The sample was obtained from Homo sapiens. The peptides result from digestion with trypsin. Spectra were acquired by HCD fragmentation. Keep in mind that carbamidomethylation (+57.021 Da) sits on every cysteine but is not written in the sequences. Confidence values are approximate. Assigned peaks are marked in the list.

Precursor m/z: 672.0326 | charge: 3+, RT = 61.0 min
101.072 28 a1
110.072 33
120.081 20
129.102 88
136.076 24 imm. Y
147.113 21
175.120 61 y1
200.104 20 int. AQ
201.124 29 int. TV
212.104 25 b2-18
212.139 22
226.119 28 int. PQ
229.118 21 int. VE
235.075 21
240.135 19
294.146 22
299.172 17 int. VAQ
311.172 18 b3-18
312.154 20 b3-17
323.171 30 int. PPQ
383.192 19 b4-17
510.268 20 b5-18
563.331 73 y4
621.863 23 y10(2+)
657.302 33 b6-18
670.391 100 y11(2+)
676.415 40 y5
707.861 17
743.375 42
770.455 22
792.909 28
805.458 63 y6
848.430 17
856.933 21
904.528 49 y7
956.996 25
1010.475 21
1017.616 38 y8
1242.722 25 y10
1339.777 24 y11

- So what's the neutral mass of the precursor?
  2013.076 Da, calculated as (m/z − 1.00728) × 3.

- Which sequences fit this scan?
  QTVAQM[Oxidation]PPQLVELPYKR
Match probability: 0.99

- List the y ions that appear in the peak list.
  y1, y4, y5, y6, y7, y8, y10 and y11.

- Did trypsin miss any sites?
  After K16; 1 in total.

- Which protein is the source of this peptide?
  Centrosomal protein of 295 kDa (CEP295, Q9C0D2), residues 277 to 293.

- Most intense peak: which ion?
  The ion y11(2+) accounts for m/z 670.391: the last 11 residues (PPQLVELPYKR), charge 2+.